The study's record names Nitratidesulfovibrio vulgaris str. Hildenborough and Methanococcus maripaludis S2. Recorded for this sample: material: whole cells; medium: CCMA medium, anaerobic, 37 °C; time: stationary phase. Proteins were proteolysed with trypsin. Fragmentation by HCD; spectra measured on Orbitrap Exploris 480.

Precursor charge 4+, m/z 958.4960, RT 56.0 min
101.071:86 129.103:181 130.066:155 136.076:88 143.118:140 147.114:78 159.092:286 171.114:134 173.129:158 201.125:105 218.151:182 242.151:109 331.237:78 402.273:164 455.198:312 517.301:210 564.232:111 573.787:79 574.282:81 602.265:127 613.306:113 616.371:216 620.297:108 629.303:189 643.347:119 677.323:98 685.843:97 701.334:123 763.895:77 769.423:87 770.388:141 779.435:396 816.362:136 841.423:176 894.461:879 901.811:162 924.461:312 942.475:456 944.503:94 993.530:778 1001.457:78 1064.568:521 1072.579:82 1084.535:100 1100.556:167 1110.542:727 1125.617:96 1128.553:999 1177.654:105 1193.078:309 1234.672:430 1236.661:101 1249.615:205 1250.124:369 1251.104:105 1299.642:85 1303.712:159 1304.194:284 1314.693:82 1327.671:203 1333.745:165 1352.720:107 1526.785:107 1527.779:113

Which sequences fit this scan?
TVVFAHDATWPPMEFVDANKQIVGLAVDYVDAIAK (high, 99%)

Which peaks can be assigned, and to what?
{"1128.553": "b10", "894.461": "y8", "993.530": "y9", "1110.542": "b10-H2O", "1064.568": "y10", "942.475": "b9", "1234.672": "y12", "779.435": "y7", "1250.124": "b22²⁺+i", "455.198": "int(PPME)", "924.461": "b9-H2O", "1193.078": "b21²⁺", "159.092": "imm W", "616.371": "y6", "517.301": "y5", "1249.615": "b22²⁺", "1327.671": "b24²⁺", "218.151": "y2", "129.103": "y1-H2O", "841.423": "b8", "1100.556": "a10", "1333.745": "y13", "402.273": "y4", "901.811": "y25³⁺", "173.129": "a2", "770.388": "b7", "143.118": "int(GL-CO)", "171.114": "int(GL)", "602.265": "int(PPMEF)", "701.334": "int(PPMEFV)", "613.306": "b11²⁺", "242.151": "int(QI)", "1526.785": "b28²⁺", "1177.654": "y11", "201.125": "b2", "136.076": "imm Y", "101.071": "imm Q", "331.237": "y3", "147.114": "y1"}

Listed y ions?
y1, y2, y3, y4, y5, y6, y7, y8, y9, y10, y11, y12, y13 and y25.

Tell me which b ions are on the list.
b2, b7, b8, b9, b10, b11, b21, b22, b24 and b28.

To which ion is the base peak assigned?
Peak at m/z 1128.553, assigned b10: the first 10 residues (TVVFAHDATW), charge 1+.